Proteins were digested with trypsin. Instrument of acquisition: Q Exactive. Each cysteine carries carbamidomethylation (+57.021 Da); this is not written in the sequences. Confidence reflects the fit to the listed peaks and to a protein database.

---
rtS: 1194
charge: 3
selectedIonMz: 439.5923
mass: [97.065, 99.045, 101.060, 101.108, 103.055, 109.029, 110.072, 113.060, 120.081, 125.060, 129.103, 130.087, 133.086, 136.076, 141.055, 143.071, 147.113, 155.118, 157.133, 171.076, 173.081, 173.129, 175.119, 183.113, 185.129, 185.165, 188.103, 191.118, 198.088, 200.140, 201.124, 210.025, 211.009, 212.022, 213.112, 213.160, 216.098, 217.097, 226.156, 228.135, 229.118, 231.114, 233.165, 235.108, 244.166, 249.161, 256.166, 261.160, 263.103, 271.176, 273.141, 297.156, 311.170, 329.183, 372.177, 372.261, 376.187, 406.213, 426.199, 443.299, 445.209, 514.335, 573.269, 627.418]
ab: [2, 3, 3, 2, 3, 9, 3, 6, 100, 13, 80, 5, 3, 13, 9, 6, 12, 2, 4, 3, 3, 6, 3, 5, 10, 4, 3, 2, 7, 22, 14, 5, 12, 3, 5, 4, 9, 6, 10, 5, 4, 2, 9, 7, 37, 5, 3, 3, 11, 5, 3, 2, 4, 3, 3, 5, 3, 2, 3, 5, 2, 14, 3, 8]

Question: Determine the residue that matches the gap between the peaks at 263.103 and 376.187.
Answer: The match is leucine or isoleucine (L/I): gap 113.084, residue mass 113.084.

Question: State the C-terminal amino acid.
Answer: K, lysine.

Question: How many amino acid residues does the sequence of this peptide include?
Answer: Number of residues: 12.

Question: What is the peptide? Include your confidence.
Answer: FDLNTVIAAKPK
ID confidence: 99%

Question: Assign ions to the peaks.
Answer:
m/z 147.113: y1
m/z 244.166: y2
m/z 372.261: y3
m/z 443.299: y4
m/z 514.335: y5
m/z 627.418: y6
m/z 263.103: b2
m/z 376.187: b3
m/z 129.103: y1-H2O
m/z 130.087: y1-NH3
m/z 226.156: y2-H2O
m/z 249.161: y5-NH3++
m/z 573.269: b5-H2O
m/z 235.108: a2
m/z 256.166: internal IAA
m/z 271.176: internal AAK
m/z 311.170: internal LNT-H2O
m/z 329.183: internal LNT
m/z 101.108: imm. K
m/z 120.081: imm. F

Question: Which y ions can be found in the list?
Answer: y1, y2, y3, y4, y5 and y6.